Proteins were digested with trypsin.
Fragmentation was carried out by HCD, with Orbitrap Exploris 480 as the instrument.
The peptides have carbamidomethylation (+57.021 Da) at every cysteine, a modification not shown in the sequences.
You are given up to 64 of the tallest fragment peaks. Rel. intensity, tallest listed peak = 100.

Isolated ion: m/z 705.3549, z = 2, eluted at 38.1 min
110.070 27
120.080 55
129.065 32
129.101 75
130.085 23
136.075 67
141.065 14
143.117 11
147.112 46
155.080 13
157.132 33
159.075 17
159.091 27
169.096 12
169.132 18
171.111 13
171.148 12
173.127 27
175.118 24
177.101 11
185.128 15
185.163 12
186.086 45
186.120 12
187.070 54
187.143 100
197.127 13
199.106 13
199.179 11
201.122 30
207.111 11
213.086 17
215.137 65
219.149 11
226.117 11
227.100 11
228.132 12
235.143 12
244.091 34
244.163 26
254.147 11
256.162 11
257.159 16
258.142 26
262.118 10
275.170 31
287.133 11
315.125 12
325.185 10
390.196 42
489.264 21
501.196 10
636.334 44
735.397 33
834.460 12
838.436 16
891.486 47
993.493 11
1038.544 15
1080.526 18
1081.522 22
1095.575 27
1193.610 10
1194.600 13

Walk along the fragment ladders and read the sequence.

Precursor m/z 705.3549, charge 2+, neutral mass 1408.695 Da.

y series, C-terminal residue first, counted from water plus a proton (19.018):
y1 147.112: +128.094 = K
y2 275.170: +128.058 = Q
y3 390.196: +115.026 = D
y4 489.264: +99.068 = V
y5 636.334: +147.070 = F
y6 735.397: +99.063 = V
y7 834.460: +99.063 = V
y8 891.486: +57.026 = G
y9 1038.544: +147.058 = F
y10 1095.575: +57.031 = G
From the last y ion to the whole peptide (MH+): 314.13 = a gap, perhaps Q + W

b series, N-terminal residue first, counted from a proton (1.007):
b? 129.065: +128.058 = a gap, perhaps Q, or A + G
b? 186.086: +57.021 = G
b? 315.125: +129.039 = E

Result: [128.058 Da]GEGFGVVFVDQK, incomplete where a mass is shown.

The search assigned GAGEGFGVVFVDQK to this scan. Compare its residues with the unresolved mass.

GA accounts for the 128.058 gap (calc. 128.059).
The peptide's calculated mass is 1408.699 Da.

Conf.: 99%
Peak labels: 120.080 -> imm F, 129.065 -> b2, 129.101 -> y1-H2O, 130.085 -> y1-NH3, 147.112 -> y1, 186.086 -> b3, 244.091 -> int(GEG), 256.162 -> int(GVV), 257.159 -> y2-H2O, 258.142 -> y2-NH3, 262.118 -> int(GFG), 275.170 -> y2, 287.133 -> a4, 315.125 -> b4, 390.196 -> y3, 489.264 -> y4, 636.334 -> y5, 735.397 -> y6, 834.460 -> y7, 891.486 -> y8, 1038.544 -> y9, 1095.575 -> y10